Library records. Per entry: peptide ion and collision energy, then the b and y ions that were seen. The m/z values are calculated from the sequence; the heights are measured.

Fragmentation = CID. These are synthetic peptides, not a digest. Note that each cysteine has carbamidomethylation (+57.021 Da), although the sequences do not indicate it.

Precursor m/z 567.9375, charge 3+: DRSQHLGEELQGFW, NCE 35
180.087=1% (b3(2+));
205.097=25% (y1);
244.117=1% (b4(2+));
272.135=1% (b2);
352.166=8% (y2);
359.167=1% (b3);
397.699=1% (b7(2+));
409.187=8% (y3);
462.220=1% (b8(2+));
487.226=1% (b4);
526.741=2% (b9(2+));
537.246=5% (y4);
583.283=10% (b10(2+));
608.293=1% (y10(2+));
624.285=2% (b5);
647.313=44% (b11(2+));
650.330=1% (y5);
672.323=2% (y11(2+));
675.823=44% (b12(2+));
715.839=1% (y12(2+));
737.369=1% (b6);
749.358=100% (b13(2+));
779.372=1% (y6);
794.390=1% (b7);
908.415=1% (y7);
923.433=1% (b8);
965.436=1% (y8);
1052.476=1% (b9);
1078.520=1% (y9);
1165.560=1% (b10);
1293.618=1% (b11)

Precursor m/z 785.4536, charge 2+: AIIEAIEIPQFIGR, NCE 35
232.140=3% (y2);
298.213=1% (b3);
345.224=2% (y3);
415.748=1% (y7(2+));
427.255=2% (b4);
480.269=1% (y8(2+));
492.293=3% (y4);
498.292=9% (b5);
572.330=1% (y10(2+));
611.376=13% (b6);
620.352=1% (y5);
636.851=1% (y11(2+));
693.393=2% (y12(2+));
717.404=100% (y6);
740.419=36% (b7);
830.488=25% (y7);
853.503=57% (b8);
950.556=1% (b9);
959.531=25% (y8);
1072.615=9% (y9);
1078.614=1% (b10);
1143.652=3% (y10);
1225.683=2% (b11);
1272.695=2% (y11);
1338.767=8% (b12);
1385.779=1% (y12);
1395.788=1% (b13)

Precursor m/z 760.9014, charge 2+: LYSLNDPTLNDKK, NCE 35
275.208=6% (y2);
277.155=4% (b2);
364.187=6% (b3);
390.235=1% (y3);
408.235=1% (y7(2+));
477.271=1% (b4);
504.278=6% (y4);
522.770=2% (y9(2+));
579.312=3% (y10(2+));
591.314=2% (b5);
617.362=3% (y5);
622.828=35% (y11(2+));
704.359=10% (y12(2+));
706.341=29% (b6);
718.409=2% (y6);
803.393=1% (b7);
815.462=100% (y7);
904.441=1% (b8);
930.489=15% (y8);
1017.525=3% (b9);
1044.532=19% (y9);
1131.568=1% (b10);
1157.616=5% (y10);
1244.648=14% (y11);
1246.595=11% (b11);
1374.690=2% (b12);
1407.711=1% (y12)

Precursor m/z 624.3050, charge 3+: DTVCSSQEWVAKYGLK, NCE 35
217.082=3% (b2);
260.197=1% (y2);
304.692=1% (y5(2+));
316.150=2% (b3);
317.218=1% (y3);
340.211=1% (y6(2+));
389.745=1% (y7(2+));
476.181=2% (b4);
480.282=1% (y4);
482.784=2% (y8(2+));
547.306=2% (y9(2+));
563.213=2% (b5);
608.377=2% (y5);
611.335=4% (y10(2+));
650.245=1% (b6);
654.851=6% (y11(2+));
679.414=1% (y6);
698.367=29% (y12(2+));
777.848=1% (b13(2+));
778.382=100% (y13(2+));
778.482=100% (y7);
806.359=1% (b14(2+));
827.917=50% (y14(2+));
878.440=1% (y15(2+));
907.346=1% (b8);
964.561=1% (y8);
1093.426=1% (b9);
1093.604=1% (y9);
1192.494=1% (b10);
1263.531=1% (b11);
1395.727=1% (y12)

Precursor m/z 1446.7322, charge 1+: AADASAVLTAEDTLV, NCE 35
487.215=1% (b6);
576.288=1% (y5);
586.283=4% (b7);
699.367=5% (b8);
748.372=1% (y7);
800.415=7% (b9);
861.456=4% (y8);
871.452=7% (b10);
960.525=2% (y9);
1000.495=14% (b11);
1031.562=2% (y10);
1115.521=13% (b12);
1118.594=1% (y11);
1189.631=1% (y12);
1216.569=51% (b13);
1304.658=1% (y13);
1329.653=100% (b14);
1375.695=1% (y14)

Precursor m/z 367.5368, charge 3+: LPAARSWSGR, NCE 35
160.090=1% (y3(2+));
175.119=1% (y1);
211.144=5% (b2);
232.140=1% (y2);
253.130=1% (y4(2+));
255.163=1% (b5(2+));
282.181=1% (b3);
296.646=1% (y5(2+));
298.679=1% (b6(2+));
353.218=1% (b4);
410.215=2% (y7(2+));
435.235=1% (b8(2+));
445.733=70% (y8(2+));
494.260=100% (y9(2+));
505.252=1% (y4);
592.284=1% (y5);
596.352=1% (b6)

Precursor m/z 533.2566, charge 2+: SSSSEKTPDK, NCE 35
175.071=10% (b2);
262.103=8% (b3);
262.140=8% (y2);
294.671=1% (y5(2+));
349.135=3% (b4);
354.164=5% (b7(2+));
359.193=40% (y3);
402.690=12% (b8(2+));
402.709=12% (y7(2+));
446.225=100% (y8(2+));
460.204=57% (b9(2+));
460.240=57% (y4);
478.178=9% (b5);
489.741=27% (y9(2+));
588.335=30% (y5);
606.273=12% (b6);
707.321=37% (b7);
717.378=22% (y6);
804.373=45% (b8);
804.410=45% (y7);
891.442=25% (y8);
919.400=61% (b9);
978.474=1% (y9)

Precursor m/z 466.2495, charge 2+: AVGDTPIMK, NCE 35
147.113=1% (y1);
171.113=20% (b2);
228.134=1% (b3);
244.649=1% (y4(2+));
278.153=1% (y2);
343.161=3% (b4);
381.197=1% (y7(2+));
391.237=1% (y3);
430.731=3% (y8(2+));
444.209=2% (b5);
488.290=3% (y4);
589.338=6% (y5);
654.346=1% (b7);
704.365=3% (y6);
761.386=100% (y7);
785.386=3% (b8);
860.455=1% (y8)

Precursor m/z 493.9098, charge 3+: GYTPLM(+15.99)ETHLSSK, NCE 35
147.113=1% (y1);
221.092=6% (b2);
234.145=1% (y2);
286.164=1% (y5(2+));
321.177=1% (y3);
322.140=12% (b3);
336.687=8% (y6(2+));
401.209=2% (y7(2+));
419.193=1% (b4);
434.261=1% (y4);
474.726=8% (y8(2+));
523.734=1% (b9(2+));
531.268=12% (y9(2+));
532.277=1% (b5);
571.320=3% (y5);
579.795=100% (y10(2+));
580.276=100% (b10(2+));
623.792=1% (b11(2+));
630.319=68% (y11(2+));
667.308=1% (b12(2+));
672.367=1% (y6);
679.312=1% (b6);
711.850=1% (y12(2+));
801.410=1% (y7);
808.355=1% (b7);
909.402=1% (b8);
948.445=1% (y8);
1061.530=1% (y9);
1158.582=1% (y10)

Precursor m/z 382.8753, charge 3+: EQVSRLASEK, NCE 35
147.113=1% (y1);
182.097=1% (y3(2+));
217.616=1% (y4(2+));
258.108=1% (b2);
274.158=1% (y5(2+));
276.155=1% (y2);
300.659=1% (b5(2+));
352.208=13% (y6(2+));
357.177=1% (b3);
357.201=1% (b6(2+));
363.187=10% (y3);
392.719=1% (b7(2+));
395.725=100% (y7(2+));
434.225=9% (y4);
436.235=1% (b8(2+));
444.209=1% (b4);
445.259=33% (y8(2+));
500.757=1% (b9(2+));
547.309=2% (y5);
784.431=1% (b7)